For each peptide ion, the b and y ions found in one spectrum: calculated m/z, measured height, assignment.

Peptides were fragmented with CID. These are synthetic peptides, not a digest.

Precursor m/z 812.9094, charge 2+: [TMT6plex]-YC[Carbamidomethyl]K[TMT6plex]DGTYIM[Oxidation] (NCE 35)
Mz 279.137 Int 10 (y(2)+) / Mz 393.234 Int 20 (b(1)+) / Mz 442.201 Int 20 (y(3)+) / Mz 513.278 Int 999 (b(4)++) / Mz 541.789 Int 20 (b(5)++) / Mz 553.264 Int 30 (b(2)+) / Mz 592.313 Int 100 (b(6)++) / Mz 600.270 Int 30 (y(5)+) /
Mz 673.844 Int 629 (b(7)++) / Mz 715.297 Int 30 (y(6)+) / Mz 730.386 Int 929 (b(8)++) / Mz 910.522 Int 20 (b(3)+) / Mz 1025.549 Int 200 (b(4)+) / Mz 1072.555 Int 20 (y(7)+) / Mz 1183.618 Int 20 (b(6)+) / Mz 1232.585 Int 20 (y(8)+) /
Mz 1346.682 Int 30 (b(7)+) / Mz 1459.766 Int 20 (b(8)+)

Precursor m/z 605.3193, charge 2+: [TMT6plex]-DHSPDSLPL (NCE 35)
Mz 229.155 Int 500 (y(2)+) / Mz 342.239 Int 20 (y(3)+) / Mz 391.188 Int 40 (b(5)++) / Mz 434.704 Int 100 (b(6)++) / Mz 482.256 Int 569 (b(2)+) / Mz 491.246 Int 260 (b(7)++) / Mz 539.772 Int 150 (b(8)++) / Mz 569.288 Int 60 (b(3)+) /
Mz 641.350 Int 30 (y(6)+) / Mz 728.383 Int 10 (y(7)+) / Mz 781.368 Int 40 (b(5)+) / Mz 868.400 Int 30 (b(6)+) / Mz 981.484 Int 999 (b(7)+)

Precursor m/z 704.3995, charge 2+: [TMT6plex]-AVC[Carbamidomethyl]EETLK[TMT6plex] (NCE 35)
Mz 301.207 Int 548 (b(1)+) / Mz 360.229 Int 21 (y(4)++) / Mz 376.276 Int 838 (y(1)+) / Mz 400.276 Int 505 (b(2)+) / Mz 489.360 Int 494 (y(2)+) / Mz 504.765 Int 54 (y(6)++) / Mz 554.299 Int 43 (y(7)++) / Mz 560.306 Int 301 (b(3)+) /
Mz 590.407 Int 913 (y(3)+) / Mz 689.349 Int 999 (b(4)+) / Mz 719.450 Int 462 (y(4)+) / Mz 818.392 Int 752 (b(5)+) / Mz 848.493 Int 344 (y(5)+) / Mz 919.439 Int 387 (b(6)+) / Mz 1008.523 Int 945 (y(6)+) / Mz 1032.523 Int 462 (b(7)+) /
Mz 1107.592 Int 612 (y(7)+)

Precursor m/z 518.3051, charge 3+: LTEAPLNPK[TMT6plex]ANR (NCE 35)
Mz 175.119 Int 197 (y(1)+) / Mz 215.139 Int 98 (b(2)+) / Mz 289.162 Int 16 (y(2)+) / Mz 344.182 Int 65 (b(3)+) / Mz 359.232 Int 49 (y(4)++) / Mz 360.199 Int 33 (y(3)+) / Mz 407.758 Int 131 (y(5)++) / Mz 415.219 Int 180 (b(4)+) /
Mz 464.780 Int 98 (y(6)++) / Mz 512.271 Int 999 (b(5)+) / Mz 569.848 Int 475 (y(8)++) / Mz 597.358 Int 65 (b(9)++) / Mz 605.367 Int 328 (y(9)++) / Mz 625.356 Int 49 (b(6)+) / Mz 632.877 Int 115 (b(10)++) / Mz 669.888 Int 934 (y(10)++) /
Mz 689.898 Int 491 (b(11)++) / Mz 720.412 Int 115 (y(11)++)

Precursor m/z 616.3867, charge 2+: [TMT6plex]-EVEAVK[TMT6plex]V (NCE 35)
Mz 359.213 Int 509 (b(1)+) / Mz 458.281 Int 300 (b(2)+) / Mz 475.344 Int 440 (y(2)+) / Mz 557.847 Int 999 (b(6)++) / Mz 574.413 Int 270 (y(3)+) / Mz 587.324 Int 569 (b(3)+) / Mz 645.450 Int 589 (y(4)+) / Mz 658.361 Int 350 (b(4)+) /
Mz 757.429 Int 440 (b(5)+) / Mz 774.492 Int 569 (y(5)+) / Mz 873.561 Int 609 (y(6)+)

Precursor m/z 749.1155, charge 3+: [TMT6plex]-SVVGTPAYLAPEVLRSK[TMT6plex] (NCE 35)
Mz 317.202 Int 190 (b(1)+) / Mz 366.750 Int 10 (y(4)++) / Mz 376.276 Int 140 (y(1)+) / Mz 416.271 Int 470 (b(2)+) / Mz 463.308 Int 170 (y(2)+) / Mz 480.806 Int 10 (y(6)++) / Mz 515.339 Int 310 (b(3)+) / Mz 529.332 Int 250 (y(7)++) /
Mz 564.851 Int 170 (y(8)++) / Mz 572.361 Int 180 (b(4)+) / Mz 619.409 Int 50 (y(3)+) / Mz 621.393 Int 120 (y(9)++) / Mz 673.408 Int 529 (b(5)+) / Mz 702.924 Int 140 (y(10)++) / Mz 732.493 Int 70 (y(4)+) / Mz 738.443 Int 40 (y(11)++) /
Mz 770.461 Int 10 (b(6)+) / Mz 786.969 Int 999 (y(12)++) / Mz 831.561 Int 70 (y(5)+) / Mz 837.493 Int 140 (y(13)++) / Mz 841.498 Int 460 (b(7)+) / Mz 866.004 Int 699 (y(14)++) / Mz 892.019 Int 70 (b(15)++) / Mz 915.538 Int 629 (y(15)++) /
Mz 935.535 Int 70 (b(16)++) / Mz 960.604 Int 40 (y(6)+) / Mz 965.072 Int 260 (y(16)++) / Mz 1004.561 Int 250 (b(8)+) / Mz 1057.657 Int 789 (y(7)+) / Mz 1117.646 Int 120 (b(9)+) / Mz 1128.694 Int 300 (y(8)+) / Mz 1188.683 Int 180 (b(10)+) /
Mz 1241.778 Int 110 (y(9)+) / Mz 1404.841 Int 40 (y(10)+) / Mz 1414.778 Int 40 (b(12)+) / Mz 1475.878 Int 20 (y(11)+) / Mz 1572.931 Int 110 (y(12)+) / Mz 1673.979 Int 10 (y(13)+) / Mz 1731.000 Int 10 (y(14)+)

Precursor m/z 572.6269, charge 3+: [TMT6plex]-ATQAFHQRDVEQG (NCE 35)
Mz 204.098 Int 28 (y(2)+) / Mz 301.207 Int 14 (b(1)+) / Mz 432.209 Int 14 (y(4)+) / Mz 443.243 Int 97 (b(6)++) / Mz 484.731 Int 111 (y(8)++) / Mz 507.272 Int 83 (b(7)++) / Mz 530.314 Int 55 (b(3)+) / Mz 547.236 Int 69 (y(5)+) /
Mz 558.265 Int 69 (y(9)++) / Mz 585.323 Int 42 (b(8)++) / Mz 593.784 Int 42 (y(10)++) / Mz 601.351 Int 166 (b(4)+) / Mz 642.836 Int 472 (b(9)++) / Mz 657.813 Int 14 (y(11)++) / Mz 692.370 Int 305 (b(10)++) / Mz 703.337 Int 55 (y(6)+) /
Mz 748.419 Int 236 (b(5)+) / Mz 756.891 Int 999 (b(11)++) / Mz 831.396 Int 83 (y(7)+) / Mz 968.454 Int 55 (y(8)+)

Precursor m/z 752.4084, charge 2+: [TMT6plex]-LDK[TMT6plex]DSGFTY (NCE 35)
Mz 283.129 Int 20 (y(2)+) / Mz 343.254 Int 50 (b(1)+) / Mz 430.197 Int 40 (y(3)+) / Mz 458.281 Int 300 (b(2)+) / Mz 465.787 Int 999 (b(4)++) / Mz 509.303 Int 100 (b(5)++) / Mz 523.771 Int 20 (y(7)++) / Mz 537.813 Int 150 (b(6)++) /
Mz 574.251 Int 10 (y(5)+) / Mz 611.348 Int 529 (b(7)++) / Mz 661.871 Int 380 (b(8)++) / Mz 930.566 Int 50 (b(4)+) / Mz 1017.598 Int 10 (b(5)+) / Mz 1046.536 Int 280 (y(7)+) / Mz 1074.620 Int 20 (b(6)+) / Mz 1161.562 Int 70 (y(8)+) /
Mz 1221.688 Int 30 (b(7)+)

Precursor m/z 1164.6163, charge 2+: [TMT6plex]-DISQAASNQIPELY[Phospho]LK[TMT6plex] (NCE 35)
Mz 345.197 Int 30 (b(1)+) / Mz 376.276 Int 70 (y(1)+) / Mz 458.281 Int 40 (b(2)+) / Mz 489.360 Int 40 (y(2)+) / Mz 545.313 Int 30 (b(3)+) / Mz 673.372 Int 80 (b(4)+) / Mz 732.389 Int 70 (y(3)+) / Mz 744.409 Int 120 (b(5)+) /
Mz 815.446 Int 160 (b(6)+) / Mz 845.474 Int 100 (y(4)+) / Mz 902.478 Int 70 (b(7)+) / Mz 974.516 Int 40 (y(5)+) / Mz 992.521 Int 40 (y(15)++) / Mz 1016.521 Int 90 (b(8)+) / Mz 1071.569 Int 999 (y(6)+) / Mz 1144.580 Int 220 (b(9)+) /
Mz 1184.653 Int 100 (y(7)+) / Mz 1257.664 Int 719 (b(10)+) / Mz 1426.754 Int 50 (y(9)+) / Mz 1483.759 Int 60 (b(12)+) / Mz 1513.786 Int 90 (y(10)+) / Mz 1584.824 Int 50 (y(11)+) / Mz 1596.843 Int 50 (b(13)+) / Mz 1655.861 Int 40 (y(12)+) /
Mz 1839.873 Int 30 (b(14)+) / Mz 1870.951 Int 20 (y(14)+) / Mz 1952.957 Int 30 (b(15)+) / Mz 1984.035 Int 20 (y(15)+)

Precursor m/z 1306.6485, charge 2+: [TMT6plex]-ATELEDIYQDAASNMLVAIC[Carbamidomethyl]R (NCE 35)
Mz 402.255 Int 30 (b(2)+) / Mz 448.234 Int 30 (y(3)+) / Mz 519.271 Int 140 (y(4)+) / Mz 531.298 Int 190 (b(3)+) / Mz 603.310 Int 10 (y(11)++) / Mz 618.339 Int 70 (y(5)+) / Mz 644.382 Int 120 (b(4)+) / Mz 731.423 Int 60 (y(6)+) /
Mz 773.424 Int 200 (b(5)+) / Mz 806.385 Int 10 (y(14)++) / Mz 862.464 Int 70 (y(7)+) / Mz 862.927 Int 40 (y(15)++) / Mz 888.451 Int 999 (b(6)+) / Mz 920.440 Int 10 (y(16)++) / Mz 976.507 Int 80 (y(8)+) / Mz 984.961 Int 20 (y(17)++) /
Mz 1001.535 Int 400 (b(7)+) / Mz 1041.503 Int 20 (y(18)++) / Mz 1063.539 Int 190 (y(9)+) / Mz 1106.025 Int 20 (y(19)++) / Mz 1134.576 Int 150 (y(10)+) / Mz 1156.548 Int 20 (y(20)++) / Mz 1164.599 Int 200 (b(8)+) / Mz 1205.613 Int 739 (y(11)+) /
Mz 1320.640 Int 120 (y(12)+) / Mz 1407.684 Int 380 (b(10)+) / Mz 1448.698 Int 130 (y(13)+) / Mz 1478.721 Int 120 (b(11)+) / Mz 1549.758 Int 80 (b(12)+) / Mz 1611.762 Int 280 (y(14)+) / Mz 1636.790 Int 20 (b(13)+) / Mz 1724.846 Int 300 (y(15)+) /
Mz 1750.833 Int 20 (b(14)+) / Mz 1839.873 Int 90 (y(16)+) / Mz 1881.874 Int 30 (b(15)+) / Mz 1968.915 Int 40 (y(17)+) / Mz 1994.958 Int 30 (b(16)+)